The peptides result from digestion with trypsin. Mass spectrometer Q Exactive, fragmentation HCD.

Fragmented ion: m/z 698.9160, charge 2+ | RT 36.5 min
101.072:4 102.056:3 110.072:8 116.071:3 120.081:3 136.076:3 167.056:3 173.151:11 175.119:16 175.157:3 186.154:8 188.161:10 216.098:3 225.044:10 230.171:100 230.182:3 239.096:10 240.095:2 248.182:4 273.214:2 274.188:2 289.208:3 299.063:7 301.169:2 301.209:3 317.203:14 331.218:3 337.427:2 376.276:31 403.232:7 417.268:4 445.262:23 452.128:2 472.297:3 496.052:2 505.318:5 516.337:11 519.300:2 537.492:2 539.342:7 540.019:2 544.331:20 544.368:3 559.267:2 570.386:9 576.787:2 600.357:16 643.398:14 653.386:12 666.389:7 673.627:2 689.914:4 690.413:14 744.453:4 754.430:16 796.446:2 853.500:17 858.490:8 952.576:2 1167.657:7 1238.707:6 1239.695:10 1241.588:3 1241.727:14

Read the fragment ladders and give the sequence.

Precursor (2+) at m/z 698.9160: neutral mass 1395.817 Da.

y series from the C-terminal end, starting value H2O + H+ (19.018):
y1 376.276: +357.258 = K(+229.16)
y2 539.342: +163.066 = Y
y3 653.386: +114.044 = N
y4 754.430: +101.044 = T
y5 853.500: +99.070 = V
y6 952.576: +99.076 = V
From the end of the y ladder to the whole peptide (MH+): 444.25 = maybe N + T, or Q + S, after taking off the terminal +229.16; order not shown

b ladder (N-terminus first), start = proton (1.007):
b1 317.203: +316.196 = S with the terminal +229.16
b2 445.262: +128.059 = Q
b3 544.331: +99.069 = V
b4 643.398: +99.067 = V
b5 744.453: +101.055 = T
b6 858.490: +114.037 = N
Mass difference, last b ion to MH+ minus H2O: 520.32 = maybe K(+229.16) + Y; order not shown

The spectrum is assigned to [TMT6plex]-SQVVTNYK[TMT6plex], calculated mass 1395.813 Da.

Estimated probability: 99%
Explained peaks: {"230.17": "whole tag", "376.28": "y1", "445.26": "b2", "544.33": "b3", "853.50": "y5", "754.43": "y4", "317.20": "b1", "643.40": "b4", "653.39": "y3", "516.34": "a3", "858.49": "b6", "539.34": "y2", "417.27": "a2", "101.07": "immonium Q", "744.45": "b5", "689.91": "parent-H2O 2+", "136.08": "immonium Y", "289.21": "a1", "952.58": "y6"}